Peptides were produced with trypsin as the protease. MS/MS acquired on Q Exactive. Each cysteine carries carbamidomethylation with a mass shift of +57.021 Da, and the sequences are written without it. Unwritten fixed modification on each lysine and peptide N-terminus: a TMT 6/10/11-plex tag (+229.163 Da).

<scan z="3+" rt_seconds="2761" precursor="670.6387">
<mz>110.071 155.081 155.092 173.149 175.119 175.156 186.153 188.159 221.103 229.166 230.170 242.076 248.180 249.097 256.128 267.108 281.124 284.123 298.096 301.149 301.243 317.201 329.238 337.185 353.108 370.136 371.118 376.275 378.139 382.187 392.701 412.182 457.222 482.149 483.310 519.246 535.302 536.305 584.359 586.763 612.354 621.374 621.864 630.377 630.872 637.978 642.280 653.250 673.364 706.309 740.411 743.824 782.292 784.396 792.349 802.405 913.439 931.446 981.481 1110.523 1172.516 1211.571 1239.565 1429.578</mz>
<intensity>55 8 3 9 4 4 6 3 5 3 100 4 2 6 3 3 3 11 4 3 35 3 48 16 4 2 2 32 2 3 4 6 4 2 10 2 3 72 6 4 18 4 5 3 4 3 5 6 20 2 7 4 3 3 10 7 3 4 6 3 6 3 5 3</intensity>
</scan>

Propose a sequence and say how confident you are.
VPGEQGS(ph)DEEHCK [secure]

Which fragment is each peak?
376.275 [y1], 536.305 [y2], 673.364 [y3], 337.185 [y3 2+], 802.405 [y4], 931.446 [y5], 329.238 [b1], 483.310 [b3], 612.354 [b4], 740.411 [b5], 784.396 [y4-H2O], 392.701 [y4-H2O 2+], 913.439 [y5-H2O], 457.222 [y5-H2O 2+], 1172.516 [y8-H3PO4], 586.763 [y8-H3PO4 2+], 743.824 [y11-H3PO4 2+], 792.349 [y12-H3PO4 2+], 981.481 [b8-H3PO4], 1110.523 [b9-H3PO4], 1239.565 [b10-H3PO4], 301.243 [a1], 584.359 [a4], 637.978 [p-H3PO4 3+], 155.081 [int(PG)], 249.097 [int(EH-H2O)], 267.108 [int(EH)], 284.123 [int(PGE)], 298.096 [int(HC)], 412.182 [int(PGEQ)], 110.071 [immonium H], 230.170 [tag ion]

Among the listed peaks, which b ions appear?
b1, b3, b4 and b5.

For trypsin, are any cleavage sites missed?
None present.